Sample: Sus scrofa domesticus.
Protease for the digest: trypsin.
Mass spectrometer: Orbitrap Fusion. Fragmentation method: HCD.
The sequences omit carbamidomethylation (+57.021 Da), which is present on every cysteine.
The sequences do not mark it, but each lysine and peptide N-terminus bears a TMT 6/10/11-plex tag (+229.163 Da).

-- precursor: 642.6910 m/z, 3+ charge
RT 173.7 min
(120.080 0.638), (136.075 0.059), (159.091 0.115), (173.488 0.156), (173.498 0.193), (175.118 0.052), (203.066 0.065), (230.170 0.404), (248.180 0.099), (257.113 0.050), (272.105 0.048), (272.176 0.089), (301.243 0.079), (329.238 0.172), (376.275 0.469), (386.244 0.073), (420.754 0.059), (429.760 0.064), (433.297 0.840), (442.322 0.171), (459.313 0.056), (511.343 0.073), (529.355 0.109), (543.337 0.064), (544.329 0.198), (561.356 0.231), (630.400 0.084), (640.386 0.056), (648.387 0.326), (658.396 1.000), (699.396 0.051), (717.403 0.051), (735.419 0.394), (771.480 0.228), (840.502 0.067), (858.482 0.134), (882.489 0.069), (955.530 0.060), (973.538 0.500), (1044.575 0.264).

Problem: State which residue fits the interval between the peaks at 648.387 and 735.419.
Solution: For a gap of 87.032, the match is serine (S), with residue mass 87.032.

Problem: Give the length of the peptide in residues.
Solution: 14 amino acid residues.

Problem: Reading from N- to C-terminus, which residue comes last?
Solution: Lysine, written K.

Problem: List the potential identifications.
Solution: VISELSDAFSSQGK
Estimated confidence: 99%

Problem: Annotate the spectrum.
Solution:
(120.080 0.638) [Imm-F], (136.075 0.059) [?], (159.091 0.115) [?], (173.488 0.156) [?], (173.498 0.193) [?], (175.118 0.052) [?], (203.066 0.065) [int. SD], (230.170 0.404) [tag ion], (248.180 0.099) [?], (257.113 0.050) [?], (272.105 0.048) [?], (272.176 0.089) [?], (301.243 0.079) [a(1)+], (329.238 0.172) [b(1)+], (376.275 0.469) [y(1)+], (386.244 0.073) [?], (420.754 0.059) [?], (429.760 0.064) [?], (433.297 0.840) [y(2)+], (442.322 0.171) [b(2)+], (459.313 0.056) [?], (511.343 0.073) [b(3)-H2O+], (529.355 0.109) [b(3)+], (543.337 0.064) [?], (544.329 0.198) [y(3)-NH3+], (561.356 0.231) [y(3)+], (630.400 0.084) [a(4)+], (640.386 0.056) [b(4)-H2O+], (648.387 0.326) [y(4)+], (658.396 1.000) [b(4)+], (699.396 0.051) [?], (717.403 0.051) [y(5)-H2O+], (735.419 0.394) [y(5)+], (771.480 0.228) [b(5)+], (840.502 0.067) [b(6)-H2O+], (858.482 0.134) [?], (882.489 0.069) [y(6)+], (955.530 0.060) [b(7)-H2O+], (973.538 0.500) [b(7)+], (1044.575 0.264) [b(8)+].